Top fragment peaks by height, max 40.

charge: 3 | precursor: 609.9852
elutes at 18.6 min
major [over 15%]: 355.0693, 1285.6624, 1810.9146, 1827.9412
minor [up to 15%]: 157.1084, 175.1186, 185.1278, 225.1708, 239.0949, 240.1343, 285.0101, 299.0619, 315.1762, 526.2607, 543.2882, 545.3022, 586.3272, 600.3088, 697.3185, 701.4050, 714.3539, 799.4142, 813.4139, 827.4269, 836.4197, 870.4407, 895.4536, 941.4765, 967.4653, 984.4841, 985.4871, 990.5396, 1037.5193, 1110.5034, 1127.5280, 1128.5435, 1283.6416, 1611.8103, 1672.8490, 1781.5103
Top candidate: RLASDGNINADRIQER - 99%
Mods: none | Theoretical neutral mass: 1826.9347 Da | Bonds covered: 9 of 15 | Precursor neutral mass: 1826.934 Da
Fragment ions: [(1827.9412, "p"), (1285.6624, "y11"), (714.3539, "b7"), (701.4050, "y5"), (175.1186, "y1"), (543.2882, "b5"), (836.4197, "y15(2+)"), (827.4269, "b8"), (545.3022, "y4"), (600.3088, "b6"), (799.4142, "y6-NH3"), (870.4407, "y7-NH3"), (697.3185, "b7-NH3"), (526.2607, "b5-NH3"), (985.4871, "y8-NH3 M+1"), (984.4841, "y8-NH3"), (157.1084, "y1-H2O"), (1283.6416, "b12"), (1110.5034, "b11-NH3"), (941.4765, "b9"), (1127.5280, "b11")]

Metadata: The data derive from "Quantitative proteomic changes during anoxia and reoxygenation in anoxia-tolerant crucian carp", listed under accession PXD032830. Sample details: organism: Carassius carassius. Digestion protease: trypsin. These spectra were measured on Q Exactive.